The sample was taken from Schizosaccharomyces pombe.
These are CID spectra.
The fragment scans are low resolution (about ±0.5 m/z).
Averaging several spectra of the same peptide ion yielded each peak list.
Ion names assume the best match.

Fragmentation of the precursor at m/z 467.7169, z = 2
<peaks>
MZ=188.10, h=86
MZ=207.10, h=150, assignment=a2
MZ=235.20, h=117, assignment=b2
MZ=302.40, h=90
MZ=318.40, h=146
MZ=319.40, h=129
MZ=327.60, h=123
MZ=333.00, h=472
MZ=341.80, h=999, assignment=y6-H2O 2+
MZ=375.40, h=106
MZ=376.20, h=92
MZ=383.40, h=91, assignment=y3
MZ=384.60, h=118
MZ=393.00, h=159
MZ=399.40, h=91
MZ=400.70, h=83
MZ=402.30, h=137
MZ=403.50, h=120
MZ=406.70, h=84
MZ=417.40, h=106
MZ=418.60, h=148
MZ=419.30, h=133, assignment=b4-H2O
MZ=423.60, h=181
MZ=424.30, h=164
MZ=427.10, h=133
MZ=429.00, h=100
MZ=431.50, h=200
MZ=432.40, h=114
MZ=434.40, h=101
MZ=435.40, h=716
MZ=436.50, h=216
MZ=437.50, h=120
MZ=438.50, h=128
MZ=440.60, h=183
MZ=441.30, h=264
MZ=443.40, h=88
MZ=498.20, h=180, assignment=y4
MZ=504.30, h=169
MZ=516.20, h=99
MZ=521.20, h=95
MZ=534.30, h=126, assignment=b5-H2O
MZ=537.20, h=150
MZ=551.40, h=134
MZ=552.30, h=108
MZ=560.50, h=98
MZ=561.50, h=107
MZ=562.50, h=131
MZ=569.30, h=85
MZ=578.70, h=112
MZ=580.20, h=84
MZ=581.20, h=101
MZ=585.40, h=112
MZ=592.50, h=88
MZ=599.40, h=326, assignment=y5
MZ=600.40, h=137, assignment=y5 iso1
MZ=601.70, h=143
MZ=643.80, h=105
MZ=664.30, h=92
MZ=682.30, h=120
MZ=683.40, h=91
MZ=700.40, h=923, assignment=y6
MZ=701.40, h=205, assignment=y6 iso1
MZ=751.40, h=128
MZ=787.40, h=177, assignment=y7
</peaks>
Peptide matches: {"FSTTDHNI": 0.99}
Protein: Abhydrolase domain-containing protein C57A10.08c (SPAC57A10.08c, P87056)
Position in protein: 357-364
Residues whose order the peaks leave open: H6-I8